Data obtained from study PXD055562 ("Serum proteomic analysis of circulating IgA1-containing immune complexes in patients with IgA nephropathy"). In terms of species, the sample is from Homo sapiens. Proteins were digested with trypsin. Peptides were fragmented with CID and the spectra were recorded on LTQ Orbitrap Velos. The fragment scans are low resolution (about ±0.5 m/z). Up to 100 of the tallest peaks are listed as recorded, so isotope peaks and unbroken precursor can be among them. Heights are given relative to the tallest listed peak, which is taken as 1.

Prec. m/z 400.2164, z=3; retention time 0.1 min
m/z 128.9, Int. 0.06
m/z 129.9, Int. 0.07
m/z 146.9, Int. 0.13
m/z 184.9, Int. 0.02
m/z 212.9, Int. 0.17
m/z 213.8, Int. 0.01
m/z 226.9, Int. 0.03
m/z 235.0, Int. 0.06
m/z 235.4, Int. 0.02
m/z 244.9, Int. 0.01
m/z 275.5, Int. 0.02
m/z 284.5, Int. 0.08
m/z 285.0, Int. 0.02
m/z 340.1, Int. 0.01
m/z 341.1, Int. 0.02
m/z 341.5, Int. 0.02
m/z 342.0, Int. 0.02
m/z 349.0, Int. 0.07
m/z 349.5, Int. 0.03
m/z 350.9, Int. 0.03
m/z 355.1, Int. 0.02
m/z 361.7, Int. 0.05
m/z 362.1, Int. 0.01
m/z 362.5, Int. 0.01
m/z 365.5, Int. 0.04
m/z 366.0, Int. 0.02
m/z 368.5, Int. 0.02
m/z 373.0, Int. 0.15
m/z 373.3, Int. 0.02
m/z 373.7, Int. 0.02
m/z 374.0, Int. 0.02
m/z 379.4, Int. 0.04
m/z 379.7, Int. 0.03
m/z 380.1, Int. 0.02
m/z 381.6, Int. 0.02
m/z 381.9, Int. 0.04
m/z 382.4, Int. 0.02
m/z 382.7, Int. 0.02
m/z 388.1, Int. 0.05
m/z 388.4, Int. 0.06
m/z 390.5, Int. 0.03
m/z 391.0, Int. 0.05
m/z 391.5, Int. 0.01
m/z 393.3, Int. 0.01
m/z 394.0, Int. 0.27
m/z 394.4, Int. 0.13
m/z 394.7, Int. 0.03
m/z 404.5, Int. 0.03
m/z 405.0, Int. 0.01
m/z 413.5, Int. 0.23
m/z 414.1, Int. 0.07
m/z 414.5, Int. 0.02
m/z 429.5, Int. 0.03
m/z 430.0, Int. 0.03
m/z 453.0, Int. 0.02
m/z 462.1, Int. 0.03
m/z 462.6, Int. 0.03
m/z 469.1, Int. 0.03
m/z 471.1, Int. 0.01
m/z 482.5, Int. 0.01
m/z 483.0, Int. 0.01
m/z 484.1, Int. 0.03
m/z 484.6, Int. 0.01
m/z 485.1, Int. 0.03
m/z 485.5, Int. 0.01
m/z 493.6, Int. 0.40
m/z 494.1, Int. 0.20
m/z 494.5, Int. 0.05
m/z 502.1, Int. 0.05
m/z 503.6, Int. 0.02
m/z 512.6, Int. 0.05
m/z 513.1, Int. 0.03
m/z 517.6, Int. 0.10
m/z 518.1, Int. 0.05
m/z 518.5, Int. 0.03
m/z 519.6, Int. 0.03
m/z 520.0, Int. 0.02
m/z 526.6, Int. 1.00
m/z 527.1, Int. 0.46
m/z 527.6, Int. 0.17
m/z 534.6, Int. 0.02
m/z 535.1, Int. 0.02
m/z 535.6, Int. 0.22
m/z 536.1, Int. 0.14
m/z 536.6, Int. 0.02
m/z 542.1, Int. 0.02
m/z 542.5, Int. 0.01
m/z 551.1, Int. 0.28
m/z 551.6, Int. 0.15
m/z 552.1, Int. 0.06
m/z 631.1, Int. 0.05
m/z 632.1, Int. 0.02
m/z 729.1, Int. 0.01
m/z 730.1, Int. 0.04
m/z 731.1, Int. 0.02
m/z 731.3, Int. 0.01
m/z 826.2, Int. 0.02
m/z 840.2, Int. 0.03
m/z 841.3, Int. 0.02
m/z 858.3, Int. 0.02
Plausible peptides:
- EELQVIQPDK [low]
Neutral mass: 1197.627 Da
What each peak is: 146.9 is y1; 394.4 is prec-18(3+); 527.1 is b9(2+); 535.6 is y9(2+)